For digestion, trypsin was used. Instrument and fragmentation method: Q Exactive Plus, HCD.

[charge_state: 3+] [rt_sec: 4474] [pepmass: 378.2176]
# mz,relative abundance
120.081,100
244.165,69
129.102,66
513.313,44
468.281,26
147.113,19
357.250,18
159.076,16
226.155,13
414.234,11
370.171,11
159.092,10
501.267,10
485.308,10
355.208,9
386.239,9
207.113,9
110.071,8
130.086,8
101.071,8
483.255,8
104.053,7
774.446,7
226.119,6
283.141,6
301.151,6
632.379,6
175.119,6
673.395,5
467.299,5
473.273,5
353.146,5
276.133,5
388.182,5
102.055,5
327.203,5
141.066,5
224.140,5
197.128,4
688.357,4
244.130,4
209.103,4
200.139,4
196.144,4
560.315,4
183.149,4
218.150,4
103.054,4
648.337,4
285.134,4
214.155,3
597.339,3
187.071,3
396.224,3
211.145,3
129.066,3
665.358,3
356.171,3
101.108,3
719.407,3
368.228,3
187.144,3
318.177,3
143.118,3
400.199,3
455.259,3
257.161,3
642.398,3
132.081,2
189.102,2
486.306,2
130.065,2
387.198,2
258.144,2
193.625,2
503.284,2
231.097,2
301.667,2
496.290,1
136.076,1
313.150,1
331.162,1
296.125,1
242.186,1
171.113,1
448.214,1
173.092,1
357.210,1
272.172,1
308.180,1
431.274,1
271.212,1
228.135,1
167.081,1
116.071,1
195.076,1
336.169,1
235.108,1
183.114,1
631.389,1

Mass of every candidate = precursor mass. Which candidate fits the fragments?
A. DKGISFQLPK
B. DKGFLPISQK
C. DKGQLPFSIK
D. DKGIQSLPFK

Candidate A.

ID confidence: confident, 99%
Interpreted peaks: 120.081 immonium F, 244.165 y(2), 129.102 y(1)-H2O, 468.281 y(4)-NH3, 147.113 y(1), 357.250 y(3), 226.155 y(2)-H2O, 414.234 b(4), 501.267 b(5), 485.308 y(4), 386.239 a(4), 207.113 int SF-CO, 130.086 y(1)-NH3, 101.071 immonium Q, 483.255 b(5)-H2O, 226.119 b(2)-H2O, 283.141 b(3)-H2O, 301.151 b(3), 632.379 y(5), 467.299 y(4)-H2O, 473.273 a(5), 276.133 int FQ, 244.130 b(2), 183.149 int LP-CO, 648.337 b(6), 396.224 b(4)-H2O, 211.145 int LP, 101.108 immonium K, 719.407 y(6), 143.118 int GI-CO, 258.144 int GIS, 171.113 int GI, 308.180 y(5)-NH3++, 235.108 int SF